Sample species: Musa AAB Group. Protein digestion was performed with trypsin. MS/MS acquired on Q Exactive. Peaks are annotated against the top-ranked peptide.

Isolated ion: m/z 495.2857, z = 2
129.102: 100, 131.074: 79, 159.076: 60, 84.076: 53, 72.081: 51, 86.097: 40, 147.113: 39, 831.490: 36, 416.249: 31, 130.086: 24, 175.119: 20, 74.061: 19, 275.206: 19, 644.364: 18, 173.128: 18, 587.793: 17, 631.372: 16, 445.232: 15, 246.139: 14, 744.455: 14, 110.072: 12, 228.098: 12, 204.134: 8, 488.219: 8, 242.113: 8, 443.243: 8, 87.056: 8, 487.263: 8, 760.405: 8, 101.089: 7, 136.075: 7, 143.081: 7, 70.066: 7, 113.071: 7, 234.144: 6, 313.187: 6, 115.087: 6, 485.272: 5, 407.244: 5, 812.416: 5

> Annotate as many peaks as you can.
- immonium V, 72.081
- immonium L/I, 86.097
- y1-H2O, 129.102
- y1-NH3, 130.086
- y1, 147.113
- b2, 159.076
- b3-H2O, 228.098
- y2, 275.206
- y7-H2O^2, 407.244
- y7^2, 416.249
- internal-EQVK, 485.272
- y5, 631.372
- y6, 744.455
- y7, 831.490

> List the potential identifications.
1. SASIEQVKK - 0.99

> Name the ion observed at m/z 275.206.
mz=275.206; ion=y2; description=the last 2 residues (KK), charge 1+

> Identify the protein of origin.
Succinate--CoA ligase [ADP-forming] subunit beta, mitochondrial (GSMUA_348200.1, A0A8D6ZK89, Musa acuminata), residues 210 to 218 (not unique: other genes encoding it, 2).

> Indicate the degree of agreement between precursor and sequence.
The calculated m/z equals 495.2849; accordingly, the error equals +1.6 ppm.

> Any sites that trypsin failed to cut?
1, after K8.